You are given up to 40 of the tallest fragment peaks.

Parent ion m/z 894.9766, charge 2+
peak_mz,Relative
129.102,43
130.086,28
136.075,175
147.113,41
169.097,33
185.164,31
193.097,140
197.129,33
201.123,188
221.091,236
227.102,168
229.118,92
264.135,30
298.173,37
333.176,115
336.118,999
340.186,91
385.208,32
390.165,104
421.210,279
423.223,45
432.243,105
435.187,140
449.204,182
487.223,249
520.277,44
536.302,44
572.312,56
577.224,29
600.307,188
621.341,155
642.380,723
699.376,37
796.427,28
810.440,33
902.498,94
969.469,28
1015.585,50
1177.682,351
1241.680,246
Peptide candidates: {"GYDIVPEIM[Oxidation]IPLVGEK": "confident"}
PTMs: oxidation on M9 | Molecular formula: C82H133N17O25S | Precursor mass error: +0.4 ppm | Share of listed intensity explained: 89% | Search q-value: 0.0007 | Order taken from the database: G1-Y2, P6-E7, M9-I10, P11-L12, G14-E15
Peak labels:
b3 336.118
y6 642.380
y11-CH4SO 1177.682
a4 421.210
int. PEIM[Oxidation] 487.223
y11 1241.680
b2 221.091
int. DI-CO 201.123
int. PEIM[Oxidation]I 600.307
b4 449.204
immonium Y 136.075
int. PE 227.102
y11^2 621.341
a2 193.097
y3 333.176
y4 432.243
int. EIM[Oxidation] 390.165
y8 902.498
int. DI 229.118
int. PEI 340.186
y9 1015.585
y1-H2O 129.102
y1 147.113
int. VP 197.129
y1-NH3 130.086

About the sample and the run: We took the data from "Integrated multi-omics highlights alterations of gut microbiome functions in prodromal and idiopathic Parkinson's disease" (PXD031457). Fecal proteins reduced (DTT), alkylated (iodoacetamide), SP3 bead clean-up, trypsin digestion, two peptide elution fractions; nanoLC on Acclaim PepMap C18 coupled via TriVersa NanoMate to Q Exactive HF, full MS 350-1550 m/z at 120,000 resolution, label-free. Protease for the digest: trypsin. Mass spectrometer: Q Exactive HF.